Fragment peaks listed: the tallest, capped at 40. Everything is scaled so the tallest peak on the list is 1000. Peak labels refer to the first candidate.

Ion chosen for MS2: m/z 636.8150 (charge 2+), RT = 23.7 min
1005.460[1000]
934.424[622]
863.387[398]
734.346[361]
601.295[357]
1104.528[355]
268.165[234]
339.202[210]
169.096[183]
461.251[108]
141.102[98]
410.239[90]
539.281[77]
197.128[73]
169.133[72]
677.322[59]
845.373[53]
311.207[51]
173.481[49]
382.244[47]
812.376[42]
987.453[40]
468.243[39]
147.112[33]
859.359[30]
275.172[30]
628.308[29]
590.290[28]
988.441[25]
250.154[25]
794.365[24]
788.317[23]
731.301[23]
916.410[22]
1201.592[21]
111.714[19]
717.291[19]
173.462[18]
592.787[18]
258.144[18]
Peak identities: 147.112 [y_1 +K], 275.172 [y_2 +Q], 461.251 [y_3 +W], 590.290 [y_4 +E], 677.322 [y_5 +S], 734.346 [y_6 +G], 863.387 [y_7 +E], 934.424 [y_8 +A], 1005.460 [y_9 +A], 1104.528 [y_10 +V], 1201.592 [y_11 +P], 601.295 [y_11(2+)], 169.096 [b_2 +AP], 268.165 [b_3 +V], 339.202 [b_4 +A], 410.239 [b_5 +A], 539.281 [b_6 +E], 812.376 [b_9 +GSE], 258.144 [y_2-NH3], 845.373 [y_7-H2O], 916.410 [y_8-H2O], 987.453 [y_9-H2O], 988.441 [y_9-NH3], 592.787 [y_11-NH3(2+)], 250.154 [b_3-H2O], 794.365 [b_9-H2O], 141.102 [a_2], 311.207 [a_4], 382.244 [a_5], 169.133 [internal PV-CO], 197.128 [internal PV], 468.243 [internal PVAAE]
Candidates, best first:
#1 APVAAEGSEWQK - confident, 99%
Molecular formula: C56H85N15O19
Calculated monoisotopic mass: 1271.6146 Da
Error: +0.7 ppm
Matched intensity: 96%
Cleavages seen: 11 of 11
Taxon: Schizosaccharomyces japonicus
Neutral mass: 1271.615 Da

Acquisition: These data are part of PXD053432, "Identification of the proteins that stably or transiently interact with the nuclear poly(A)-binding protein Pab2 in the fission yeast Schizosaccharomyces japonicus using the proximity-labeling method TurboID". Species: Schizosaccharomyces japonicus. Conditions of this sample: material: vegetative cells; genotype: Pab2-TurboID fusion; treatment: bait: Pab2-TurboID proximity labeling; extract: streptavidin enrichment of biotinylated proteins. Cleaved with trypsin. How were the spectra acquired? On Orbitrap Fusion, using HCD.